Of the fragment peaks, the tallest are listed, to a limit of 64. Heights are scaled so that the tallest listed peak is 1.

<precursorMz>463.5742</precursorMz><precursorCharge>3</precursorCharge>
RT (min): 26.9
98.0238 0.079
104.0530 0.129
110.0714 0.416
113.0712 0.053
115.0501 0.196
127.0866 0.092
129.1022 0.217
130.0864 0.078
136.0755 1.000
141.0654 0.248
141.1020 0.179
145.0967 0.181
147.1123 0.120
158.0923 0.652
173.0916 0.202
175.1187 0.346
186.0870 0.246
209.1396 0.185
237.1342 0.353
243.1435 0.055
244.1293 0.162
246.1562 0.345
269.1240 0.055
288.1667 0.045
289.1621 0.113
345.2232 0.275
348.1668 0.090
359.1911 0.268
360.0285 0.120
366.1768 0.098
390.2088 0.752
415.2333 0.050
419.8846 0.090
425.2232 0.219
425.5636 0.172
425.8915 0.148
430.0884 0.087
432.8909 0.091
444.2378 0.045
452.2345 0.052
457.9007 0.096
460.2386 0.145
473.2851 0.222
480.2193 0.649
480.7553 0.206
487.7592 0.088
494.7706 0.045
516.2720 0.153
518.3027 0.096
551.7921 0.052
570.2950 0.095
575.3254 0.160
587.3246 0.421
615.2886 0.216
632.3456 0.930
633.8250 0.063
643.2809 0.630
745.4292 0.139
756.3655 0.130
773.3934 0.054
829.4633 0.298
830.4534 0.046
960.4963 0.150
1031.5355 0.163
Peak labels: 175.1187 y1, 246.1562 y2, 345.2232 y3, 473.2851 y4, 587.3246 y5, 829.4633 y6, 415.2333 y6(2+), 960.4963 y7, 480.7553 y7(2+), 1031.5355 y8, 516.2720 y8(2+), 551.7921 y9(2+), 186.0870 b2, 570.2950 y5-17, 269.1240 b3-18, 158.0923 a2, 457.9007 precursor-17(3+), 244.1293 ATA internal, 104.0530 imm M
First choice: NATAAMK(gg)NQVAR (0.99)
Mods: a diglycine remnant of ubiquitin on K7 | Share of listed intensity explained: 30% | From protein: Runt-related transcription factor 1 (Runx1, Q03347) | Protein's organism: Mus musculus | Stretches of unproven order: N1-A2

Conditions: The sample was taken from Mus musculus. Conditions of this sample: material: macrophages; treatment: interleukin-4; extract: K-ε-GG ubiquitin remnant peptide enrichment. Digest: trypsin. Measured on Q Exactive (HCD).